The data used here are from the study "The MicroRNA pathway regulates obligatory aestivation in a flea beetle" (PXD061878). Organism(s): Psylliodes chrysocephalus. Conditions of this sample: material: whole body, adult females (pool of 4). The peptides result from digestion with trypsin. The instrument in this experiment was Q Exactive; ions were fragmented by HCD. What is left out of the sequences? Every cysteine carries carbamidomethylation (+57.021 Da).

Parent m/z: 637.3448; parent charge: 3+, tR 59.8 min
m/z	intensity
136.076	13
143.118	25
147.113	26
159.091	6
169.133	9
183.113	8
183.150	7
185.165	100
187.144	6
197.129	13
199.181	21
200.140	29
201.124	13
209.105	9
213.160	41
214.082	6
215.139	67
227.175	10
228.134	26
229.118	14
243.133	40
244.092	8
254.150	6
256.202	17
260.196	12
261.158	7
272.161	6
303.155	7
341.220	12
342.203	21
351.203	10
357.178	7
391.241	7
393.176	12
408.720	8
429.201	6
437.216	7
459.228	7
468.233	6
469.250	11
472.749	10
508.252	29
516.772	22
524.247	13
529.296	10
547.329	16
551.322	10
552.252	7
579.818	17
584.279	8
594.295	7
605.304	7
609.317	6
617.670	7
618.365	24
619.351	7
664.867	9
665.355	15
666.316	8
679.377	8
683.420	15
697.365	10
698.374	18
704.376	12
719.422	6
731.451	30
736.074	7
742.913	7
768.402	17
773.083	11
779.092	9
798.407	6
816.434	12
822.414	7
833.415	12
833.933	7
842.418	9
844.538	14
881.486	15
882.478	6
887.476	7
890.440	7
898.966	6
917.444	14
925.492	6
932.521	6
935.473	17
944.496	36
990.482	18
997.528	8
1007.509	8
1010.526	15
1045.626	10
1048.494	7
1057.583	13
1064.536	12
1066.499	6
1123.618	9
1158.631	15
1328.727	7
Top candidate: AHVEAPVSGSMILAGVMLK
Certainty: firm
Molecular formula: C84H144N22O24S2
Theoretical neutral mass: 1909.0165 Da
Mass error: -2.1 ppm
Share of listed intensity explained: 23%
Bond coverage: 13 of 18
Source protein: NADH-ubiquinone oxidoreductase chain 4 (nad4, A0A3G1GS44)
Protein positions: 202-220
Species: Psylliodes chrysocephalus
Residues the ladder does not order: A1-H2, V3-E4, S8-S10, G15-V16
Peak assignments: y1 (147.113), b2 (209.105), int(AGV) (228.134), y2 (260.196), b6^2 (303.155), int(LAGV) (341.220), y3 (391.241), b4 (437.216), b10-H2O^2 (459.228), b10^2 (468.233), b5 (508.252), y5 (547.329), y11-H2O^2 (551.322), b6 (605.304), y6 (618.365), b7 (704.376), y7 (731.451), y8 (844.538), b18^2 (882.478), b10-H2O (917.444), b10 (935.473), b11-H2O (1048.494), b11 (1066.499)